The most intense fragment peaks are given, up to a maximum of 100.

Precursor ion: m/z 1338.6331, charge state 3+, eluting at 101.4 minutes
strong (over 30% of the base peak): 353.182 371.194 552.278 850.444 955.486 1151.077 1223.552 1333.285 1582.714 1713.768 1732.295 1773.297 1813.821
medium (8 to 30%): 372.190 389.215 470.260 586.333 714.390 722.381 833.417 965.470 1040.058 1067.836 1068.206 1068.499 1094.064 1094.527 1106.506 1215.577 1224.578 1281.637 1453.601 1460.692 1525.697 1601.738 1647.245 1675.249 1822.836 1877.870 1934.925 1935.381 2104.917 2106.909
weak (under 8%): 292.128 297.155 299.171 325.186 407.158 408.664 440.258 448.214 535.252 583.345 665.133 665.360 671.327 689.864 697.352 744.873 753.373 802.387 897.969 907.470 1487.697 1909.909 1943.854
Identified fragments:
| m/z | ion |
|---|---|
| 292.13 | int. YQ |
| 299.17 | int. QGI |
| 353.18 | b4-H2O |
| 371.19 | b4 |
| 372.19 | y3-NH3 |
| 389.22 | y3 |
| 470.26 | b5 |
| 535.25 | y4-NH3 |
| 552.28 | y4 |
| 583.35 | b6 |
| 665.36 | y5 |
| 722.38 | y6 |
| 833.42 | y7-NH3 |
| 850.44 | y7 |
| 897.97 | b16++ |
| 955.49 | b17++ |
| 965.47 | y8 |
| 1094.53 | y9 |
| 1151.08 | b20++ |
| 1223.55 | y10 |
| 1453.60 | y12 |
| 1460.69 | b25++ |
| 1582.71 | b27++ |
| 1675.25 | b29++ |
| 1713.77 | y14 |
| 1813.82 | y30-NH3++ |
| 2104.92 | y17 |
Interpretation: [Acetyl]-AGTVVLDDVELREAQRDYLDFLDDEEDQGIYQNK (high, 90%)
PTMs: acetylation on the N-terminus | Error: -1.0 ppm | Explained intensity: 57% | Backbone bonds with an ion: 15 of 33 | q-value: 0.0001 | Organism: Mus musculus | Precursor neutral mass: 4012.877 Da | Stretches of unproven order: A1-V4, D7-R16, Y18-D20, F21-L22, Q32-K34

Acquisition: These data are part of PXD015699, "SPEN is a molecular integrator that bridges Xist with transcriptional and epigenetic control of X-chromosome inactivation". Organism of origin: Mus musculus. Sample details: material: nuclear extract; extract: GFP-trap immunoprecipitate. The proteins underwent trypsin digestion. Run on Q Exactive HF-X, fragmented with HCD.